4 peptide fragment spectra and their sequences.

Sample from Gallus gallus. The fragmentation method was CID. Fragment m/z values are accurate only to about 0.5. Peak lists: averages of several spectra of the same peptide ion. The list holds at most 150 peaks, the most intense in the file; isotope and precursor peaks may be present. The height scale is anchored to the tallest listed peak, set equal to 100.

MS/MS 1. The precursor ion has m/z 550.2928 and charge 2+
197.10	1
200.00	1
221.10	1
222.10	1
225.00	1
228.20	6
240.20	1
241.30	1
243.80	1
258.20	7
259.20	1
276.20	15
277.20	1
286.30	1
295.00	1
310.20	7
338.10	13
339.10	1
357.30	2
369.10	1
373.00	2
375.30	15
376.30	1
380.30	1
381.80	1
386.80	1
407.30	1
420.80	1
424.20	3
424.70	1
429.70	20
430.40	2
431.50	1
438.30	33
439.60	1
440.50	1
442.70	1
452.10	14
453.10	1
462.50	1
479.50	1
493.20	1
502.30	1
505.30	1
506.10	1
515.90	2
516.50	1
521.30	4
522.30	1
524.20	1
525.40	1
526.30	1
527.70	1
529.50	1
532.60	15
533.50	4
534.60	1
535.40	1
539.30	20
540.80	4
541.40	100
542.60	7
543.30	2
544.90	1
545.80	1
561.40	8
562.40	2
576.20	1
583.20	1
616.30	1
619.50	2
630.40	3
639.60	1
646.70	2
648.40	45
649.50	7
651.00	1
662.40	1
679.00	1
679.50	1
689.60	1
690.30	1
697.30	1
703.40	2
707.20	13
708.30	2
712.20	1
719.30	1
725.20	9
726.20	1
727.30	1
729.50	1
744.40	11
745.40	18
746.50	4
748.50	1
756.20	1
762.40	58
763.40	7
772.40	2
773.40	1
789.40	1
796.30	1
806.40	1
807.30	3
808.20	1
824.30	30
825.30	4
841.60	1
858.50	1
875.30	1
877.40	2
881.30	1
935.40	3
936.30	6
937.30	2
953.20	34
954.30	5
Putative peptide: Q(pyro)LINSWVEK
Match confidence: 0.99
Lower-ranked matches: nothing close
Labelled peaks:
541.40,parent-H2O^2
762.40,y6
648.40,y5
953.20,b8
438.30,y7^2
824.30,b7
539.30,b5
745.40,y6-NH3
375.30,y3
276.20,y2
452.10,b4
338.10,b3
707.20,b6-H2O
744.40,y6-H2O
725.20,b6
561.40,y4
763.40,y6 M+1
258.20,y2-H2O
310.20,a3
649.50,y5 M+1
954.30,b8 M+1
825.30,b7 M+1
521.30,b5-H2O
746.50,y6-NH3 M+1
630.40,y5-H2O
807.30,b7-NH3
935.40,b8-H2O
424.20,a4
562.40,y4 M+1
543.30,y4-H2O
726.20,b6 M+1
453.10,b4 M+1
376.30,y3 M+1
808.20,b7-NH3 M+1

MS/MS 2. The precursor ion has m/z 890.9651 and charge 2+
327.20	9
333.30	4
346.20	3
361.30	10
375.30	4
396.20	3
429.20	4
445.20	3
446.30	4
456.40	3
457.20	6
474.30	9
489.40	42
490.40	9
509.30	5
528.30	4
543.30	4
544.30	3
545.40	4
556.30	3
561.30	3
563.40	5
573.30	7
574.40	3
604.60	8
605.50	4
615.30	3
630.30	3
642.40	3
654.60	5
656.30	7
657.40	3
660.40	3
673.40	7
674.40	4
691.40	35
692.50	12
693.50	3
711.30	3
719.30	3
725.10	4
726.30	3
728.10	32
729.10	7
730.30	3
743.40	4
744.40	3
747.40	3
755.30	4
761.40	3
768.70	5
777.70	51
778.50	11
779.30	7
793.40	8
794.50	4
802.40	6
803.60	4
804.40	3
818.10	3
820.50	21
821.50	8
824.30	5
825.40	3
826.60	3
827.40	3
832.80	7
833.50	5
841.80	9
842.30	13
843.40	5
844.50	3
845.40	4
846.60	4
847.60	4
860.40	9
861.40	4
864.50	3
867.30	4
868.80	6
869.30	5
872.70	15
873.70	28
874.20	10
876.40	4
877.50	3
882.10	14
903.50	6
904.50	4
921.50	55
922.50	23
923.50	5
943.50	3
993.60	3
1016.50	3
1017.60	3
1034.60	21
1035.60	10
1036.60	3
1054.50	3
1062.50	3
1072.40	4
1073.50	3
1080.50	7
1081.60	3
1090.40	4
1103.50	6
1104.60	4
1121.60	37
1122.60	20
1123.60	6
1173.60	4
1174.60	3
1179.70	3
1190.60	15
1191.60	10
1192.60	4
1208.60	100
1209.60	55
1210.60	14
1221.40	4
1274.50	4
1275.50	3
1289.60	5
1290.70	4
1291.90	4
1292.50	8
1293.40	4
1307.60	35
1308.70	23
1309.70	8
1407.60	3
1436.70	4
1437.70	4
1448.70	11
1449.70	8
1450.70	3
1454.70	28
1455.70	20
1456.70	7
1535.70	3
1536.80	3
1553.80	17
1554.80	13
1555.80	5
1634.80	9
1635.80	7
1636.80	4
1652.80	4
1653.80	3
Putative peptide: VQVFVSSITESDRWK
Match confidence: 0.99
Lower-ranked matches: nothing close
Labelled peaks:
1208.60,y10
921.50,y7
1209.60,y10 M+1
777.70,y13^2
489.40,y3
1121.60,y9
691.40,y5
1307.60,y11
728.10,y12^2
1454.70,y12
1308.70,y11 M+1
922.50,y7 M+1
1034.60,y8
820.50,y6
1122.60,y9 M+1
1455.70,y12 M+1
1553.80,y13
1190.60,y10-H2O
882.10,parent-H2O^2
1554.80,y13 M+1
692.50,y5 M+1
1448.70,b13
1035.60,y8 M+1
474.30,b4
841.80,y14^2
490.40,y3 M+1
1634.80,b14
327.20,b3
860.40,b8
821.50,y6 M+1
1449.70,b13 M+1
673.40,y5-H2O
1635.80,b14 M+1
573.30,b5
903.50,y7-H2O
457.20,b4-NH3
802.40,y6-H2O
333.30,y2
861.40,b8 M+1
545.40,a5
446.30,a4
642.40,b6-H2O
747.40,b7
1536.80,y13-NH3
456.40,b4-H2O
660.40,b6
943.50,b9-H2O
556.30,b5-NH3
574.40,b5 M+1

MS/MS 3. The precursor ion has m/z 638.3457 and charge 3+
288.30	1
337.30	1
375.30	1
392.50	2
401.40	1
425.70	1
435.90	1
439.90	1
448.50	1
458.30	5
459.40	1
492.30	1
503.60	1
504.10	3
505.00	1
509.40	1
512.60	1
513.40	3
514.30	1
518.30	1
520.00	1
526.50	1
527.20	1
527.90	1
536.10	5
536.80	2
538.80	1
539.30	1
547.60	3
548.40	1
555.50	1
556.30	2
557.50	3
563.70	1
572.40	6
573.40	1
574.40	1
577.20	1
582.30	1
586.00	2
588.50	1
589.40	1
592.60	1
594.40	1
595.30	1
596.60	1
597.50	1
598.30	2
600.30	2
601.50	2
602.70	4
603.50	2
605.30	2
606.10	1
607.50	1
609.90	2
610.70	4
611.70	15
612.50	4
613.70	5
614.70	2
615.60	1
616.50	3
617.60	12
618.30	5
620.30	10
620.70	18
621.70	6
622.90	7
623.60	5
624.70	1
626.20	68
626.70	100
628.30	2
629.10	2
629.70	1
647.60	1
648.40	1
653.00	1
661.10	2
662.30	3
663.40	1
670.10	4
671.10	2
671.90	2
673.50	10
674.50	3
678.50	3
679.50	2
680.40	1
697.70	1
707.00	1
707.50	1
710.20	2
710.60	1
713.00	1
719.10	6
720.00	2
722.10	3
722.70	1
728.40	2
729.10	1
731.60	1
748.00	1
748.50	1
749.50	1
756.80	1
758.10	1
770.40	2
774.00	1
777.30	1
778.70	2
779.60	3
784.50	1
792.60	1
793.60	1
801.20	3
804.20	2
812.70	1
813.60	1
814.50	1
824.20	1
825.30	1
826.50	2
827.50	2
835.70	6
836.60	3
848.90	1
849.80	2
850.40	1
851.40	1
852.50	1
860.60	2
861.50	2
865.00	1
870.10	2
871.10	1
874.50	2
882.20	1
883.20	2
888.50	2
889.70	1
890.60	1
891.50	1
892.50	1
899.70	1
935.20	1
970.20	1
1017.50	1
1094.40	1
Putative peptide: DQLDETVNVEPLTKAIK
Match confidence: 0.90
Lower-ranked matches: nothing close
Labelled peaks:
620.70,b11^2
611.70,b11-H2O^2
673.50,y6
572.40,b10^2
835.70,y15^2
458.30,b8^2
674.50,y6 M+1

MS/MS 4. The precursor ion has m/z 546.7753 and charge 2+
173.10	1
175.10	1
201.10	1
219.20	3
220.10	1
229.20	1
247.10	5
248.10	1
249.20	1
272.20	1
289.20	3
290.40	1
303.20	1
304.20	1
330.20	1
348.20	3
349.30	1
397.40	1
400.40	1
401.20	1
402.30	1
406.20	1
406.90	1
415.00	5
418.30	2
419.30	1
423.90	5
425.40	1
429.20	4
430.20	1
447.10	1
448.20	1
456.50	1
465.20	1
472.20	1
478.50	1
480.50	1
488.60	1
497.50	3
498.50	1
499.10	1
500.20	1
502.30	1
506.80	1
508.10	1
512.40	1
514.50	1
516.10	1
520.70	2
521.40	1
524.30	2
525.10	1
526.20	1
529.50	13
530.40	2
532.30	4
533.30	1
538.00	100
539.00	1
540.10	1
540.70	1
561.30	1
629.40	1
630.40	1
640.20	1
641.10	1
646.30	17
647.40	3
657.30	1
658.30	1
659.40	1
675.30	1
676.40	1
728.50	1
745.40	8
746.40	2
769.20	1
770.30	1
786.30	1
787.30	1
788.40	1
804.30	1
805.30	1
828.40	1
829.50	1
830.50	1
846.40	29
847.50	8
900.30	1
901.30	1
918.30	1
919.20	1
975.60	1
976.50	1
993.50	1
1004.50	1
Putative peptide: VFTVNNENR
Match confidence: 0.99
Lower-ranked matches: nothing close
Labelled peaks:
538.00,parent-H2O^2
846.40,y7
646.30,y5
847.50,y7 M+1
745.40,y6
423.90,y7^2
247.10,b2
429.20,b4-H2O
532.30,y4
219.20,a2
497.50,y8^2
348.20,b3
289.20,y2
418.30,y3
746.40,y6 M+1
430.20,b4-H2O M+1
533.30,y4 M+1